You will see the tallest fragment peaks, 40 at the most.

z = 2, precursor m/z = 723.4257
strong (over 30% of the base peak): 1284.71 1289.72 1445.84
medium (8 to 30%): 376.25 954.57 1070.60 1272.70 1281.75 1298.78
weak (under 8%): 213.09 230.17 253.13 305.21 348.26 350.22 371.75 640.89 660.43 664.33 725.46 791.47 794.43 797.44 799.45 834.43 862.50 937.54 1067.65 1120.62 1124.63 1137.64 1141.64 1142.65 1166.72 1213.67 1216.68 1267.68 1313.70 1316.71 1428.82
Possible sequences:
#1 [+304.2071]-APIRPDIVNF | 99%
Chemical formula: C61[13C]7H109N15[15N]2O17; Calculated monoisotopic mass: 1444.8363 Da; Precursor mass error: +0.4 ppm; Share of listed intensity explained: 36%; Bonds covered: 5 of 9; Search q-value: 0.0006; Termini: one end was not made by the enzyme
Peak labels:
305.21: intact tag
348.26: a1
376.25: b1
640.89: b9^2
725.46: b4-NH3
937.54: b6-NH3
954.57: b6
1067.65: b7
1070.60: y9
1166.72: b8
1445.84: prec

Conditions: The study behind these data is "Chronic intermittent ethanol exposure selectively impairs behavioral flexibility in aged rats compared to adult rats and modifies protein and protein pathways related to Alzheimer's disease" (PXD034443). Sample source (organism): Rattus norvegicus. The sample: material: hippocampus; time: young adult (8 weeks old at start); tmt mix: ethanol gavage and water gavage rats; fraction: 6. Digestion protease: trypsin. Data acquired on Q Exactive HF.